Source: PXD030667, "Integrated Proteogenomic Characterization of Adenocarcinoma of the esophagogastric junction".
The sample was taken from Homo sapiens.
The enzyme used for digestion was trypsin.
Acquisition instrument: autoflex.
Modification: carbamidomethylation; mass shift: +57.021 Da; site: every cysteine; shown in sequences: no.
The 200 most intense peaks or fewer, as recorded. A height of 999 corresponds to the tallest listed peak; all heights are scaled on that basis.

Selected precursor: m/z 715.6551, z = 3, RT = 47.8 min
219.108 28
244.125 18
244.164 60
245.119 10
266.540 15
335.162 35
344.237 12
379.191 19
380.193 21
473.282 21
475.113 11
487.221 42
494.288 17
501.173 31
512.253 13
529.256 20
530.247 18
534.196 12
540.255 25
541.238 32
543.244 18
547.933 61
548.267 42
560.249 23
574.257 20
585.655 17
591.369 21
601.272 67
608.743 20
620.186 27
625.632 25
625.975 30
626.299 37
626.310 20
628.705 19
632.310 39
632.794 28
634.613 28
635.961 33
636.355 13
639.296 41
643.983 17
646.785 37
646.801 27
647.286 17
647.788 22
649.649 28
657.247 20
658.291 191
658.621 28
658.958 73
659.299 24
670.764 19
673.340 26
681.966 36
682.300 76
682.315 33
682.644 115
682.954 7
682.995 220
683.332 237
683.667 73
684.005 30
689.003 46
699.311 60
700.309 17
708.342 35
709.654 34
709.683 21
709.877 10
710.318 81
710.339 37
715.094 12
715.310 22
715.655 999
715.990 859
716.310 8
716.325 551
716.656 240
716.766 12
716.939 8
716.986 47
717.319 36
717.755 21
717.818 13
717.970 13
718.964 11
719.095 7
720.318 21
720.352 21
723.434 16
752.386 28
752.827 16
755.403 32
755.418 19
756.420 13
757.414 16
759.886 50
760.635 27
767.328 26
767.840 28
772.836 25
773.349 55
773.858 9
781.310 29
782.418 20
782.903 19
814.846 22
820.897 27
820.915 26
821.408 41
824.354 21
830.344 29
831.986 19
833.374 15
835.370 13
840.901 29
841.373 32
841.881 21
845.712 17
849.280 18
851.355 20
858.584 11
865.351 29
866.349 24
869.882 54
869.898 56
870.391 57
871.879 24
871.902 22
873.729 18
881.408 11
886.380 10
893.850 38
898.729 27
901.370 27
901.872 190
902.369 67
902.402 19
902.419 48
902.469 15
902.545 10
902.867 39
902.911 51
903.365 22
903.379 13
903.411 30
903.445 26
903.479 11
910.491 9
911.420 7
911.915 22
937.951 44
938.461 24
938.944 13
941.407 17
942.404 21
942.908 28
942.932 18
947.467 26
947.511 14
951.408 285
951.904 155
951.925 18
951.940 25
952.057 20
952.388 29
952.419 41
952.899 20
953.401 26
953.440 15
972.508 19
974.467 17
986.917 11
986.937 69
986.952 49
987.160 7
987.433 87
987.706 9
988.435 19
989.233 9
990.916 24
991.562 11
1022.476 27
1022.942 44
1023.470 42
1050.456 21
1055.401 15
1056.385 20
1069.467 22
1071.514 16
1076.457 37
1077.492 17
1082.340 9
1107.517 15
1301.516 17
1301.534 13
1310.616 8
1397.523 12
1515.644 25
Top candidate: TAAYGHFGRDS[Phospho]FPWEVPK
Reliability: 0.99
Other candidates: none in contention
Modifications: phosphorylation on S11
Intensity explained: 56%
Order taken from the database: G8-D10, P13-E15, P17-K18
Peaks accounted for: 244.125 is b3, 244.164 is y2, 560.249 is FPWE internal, 601.272 is b6, 634.613 is y15(3+), 646.801 is b12-H3PO4(2+), 658.291 is y16(3+), 658.621 is y16(3+)+i, 682.995 is parent-H3PO4(3+), 683.332 is parent-H3PO4(3+)+i, 683.667 is parent-H3PO4(3+)+2i, 684.005 is parent-H3PO4(3+)+3i, 699.311 is y11(2+), 709.654 is parent-H2O(3+), 715.655 is parent(3+), 715.990 is parent(3+)+i, 716.325 is parent(3+)+2i, 716.656 is parent(3+)+3i, 755.403 is y6, 772.836 is y12(2+), 820.897 is y14-H3PO4(2+), 841.373 is y13(2+), 841.881 is y13(2+)+i, 869.898 is y14(2+), 901.872 is b15(2+), 902.369 is b15(2+)+i, 902.419 is b16-H3PO4(2+), 902.469 is y7, 937.951 is y16-H3PO4(2+), 942.404 is b16-H2O(2+), 942.908 is b16-NH3(2+), 951.408 is b16(2+), 951.904 is b16(2+)+i, 986.937 is y16(2+), 987.433 is y16(2+)+i, 990.916 is b17-H2O(2+), 1022.476 is y17(2+), 1069.467 is y8